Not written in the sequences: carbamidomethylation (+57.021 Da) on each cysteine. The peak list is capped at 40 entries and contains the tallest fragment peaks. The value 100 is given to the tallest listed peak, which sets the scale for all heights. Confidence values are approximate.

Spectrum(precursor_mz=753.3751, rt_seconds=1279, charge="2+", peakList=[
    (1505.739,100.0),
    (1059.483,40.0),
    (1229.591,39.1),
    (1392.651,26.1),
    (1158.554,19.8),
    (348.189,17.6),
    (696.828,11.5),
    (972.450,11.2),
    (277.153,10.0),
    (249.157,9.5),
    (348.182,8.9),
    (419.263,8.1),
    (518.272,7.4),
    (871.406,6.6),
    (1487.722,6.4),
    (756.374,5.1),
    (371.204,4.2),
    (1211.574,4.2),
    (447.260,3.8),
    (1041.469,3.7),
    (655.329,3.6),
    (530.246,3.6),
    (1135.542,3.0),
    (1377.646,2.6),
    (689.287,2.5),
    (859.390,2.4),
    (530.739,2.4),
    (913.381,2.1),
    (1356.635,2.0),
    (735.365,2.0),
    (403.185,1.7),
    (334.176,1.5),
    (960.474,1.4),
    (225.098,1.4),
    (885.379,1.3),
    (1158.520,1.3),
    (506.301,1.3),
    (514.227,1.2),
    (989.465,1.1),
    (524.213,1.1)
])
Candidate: IYAVSTDTHFSHK (prob. 0.99)
Formula: C68H100N18O21; Theoretical neutral mass: 1504.7310 Da; Intensity explained: 89%; Bond coverage: 10 of 12; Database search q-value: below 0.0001; From protein: Alkyl hydroperoxide reductase C (CCNA_03012, A0A0H3CDP2); Position in protein: 68-80; Measured neutral mass: 1504.736 Da; Residues whose order the peaks leave open: S11-K13
Fragment matches: 225.098 (int SH); 249.157 (a2+); 277.153 (b2+); 334.176 (int YAV); 348.189 (b3+); 371.204 (y3+); 419.263 (a4+); 447.260 (b4+); 518.272 (y4+); 530.246 (y9++); 655.329 (y5+); 696.828 (y12++); 756.374 (y6+); 871.406 (y7+); 972.450 (y8+); 1041.469 (y9-H2O+); 1059.483 (y9+); 1135.542 (b10+); 1158.554 (y10+); 1211.574 (y11-H2O+); 1229.591 (y11+); 1392.651 (y12+); 1505.739 (prec+)

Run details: Origin (species): Caulobacter vibrioides NA1000. The digestion used trypsin. The instrument in this experiment was timsTOF Pro.